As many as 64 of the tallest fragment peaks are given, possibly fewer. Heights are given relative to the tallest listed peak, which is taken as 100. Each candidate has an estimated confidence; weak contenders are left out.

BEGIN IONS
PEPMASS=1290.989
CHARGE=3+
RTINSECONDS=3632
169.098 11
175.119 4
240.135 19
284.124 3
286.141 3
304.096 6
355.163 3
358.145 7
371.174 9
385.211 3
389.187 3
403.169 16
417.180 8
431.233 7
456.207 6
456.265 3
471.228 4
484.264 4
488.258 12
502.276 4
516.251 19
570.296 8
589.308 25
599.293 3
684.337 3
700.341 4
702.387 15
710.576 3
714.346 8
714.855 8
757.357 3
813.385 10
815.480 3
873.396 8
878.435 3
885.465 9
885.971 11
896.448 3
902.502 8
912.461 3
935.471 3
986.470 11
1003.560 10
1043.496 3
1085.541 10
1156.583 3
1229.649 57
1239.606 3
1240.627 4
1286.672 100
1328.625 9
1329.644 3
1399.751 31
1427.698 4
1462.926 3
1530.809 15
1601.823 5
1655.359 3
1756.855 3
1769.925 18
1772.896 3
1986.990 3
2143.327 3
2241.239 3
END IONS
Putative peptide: VMGDIPMELVNEVMLTITDPAAMLGPETSLLSANAAR
P(correct): 0.99
Modifications: none | Formula: C166H280N42O55S4 | Theoretical neutral mass: 3869.9287 Da | Explained intensity: 83% | Bond coverage: 23 of 36 | Stretches of unproven order: V1-D4, P6-E8, N11-E12, M14-T16, I17-T18, P20-A21, P26-E27, N34-A36
Fragment assignments:
175.119,y1+
431.233,y4+
502.276,y5+
589.308,y6+
702.387,y7+
815.480,y8+
902.502,y9+
1003.560,y10+
1229.649,y12+
1286.672,y13+
1399.751,y14+
1530.809,y15+
1601.823,y16+
1769.925,y18+
885.465,y18++
403.169,b4+
516.251,b5+
873.396,b8+
986.470,b9+
1085.541,b10+
1328.625,b12+
1427.698,b13+
1772.896,b16+
1986.990,b18+
488.258,a5+
169.098,PA internal
240.135,PAA internal
284.124,DPA internal
286.141,GDI internal
304.096,MGD internal
355.163,DPAA internal
358.145,PME internal
371.174,PAAM internal
417.180,MGDI internal
471.228,IPME internal
570.296,PMELV internal
684.337,PMELVN internal
885.971,y18++ iso1

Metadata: Sample source (organism): Homo sapiens. Proteins were cut into peptides with trypsin. Fragmentation mode: HCD.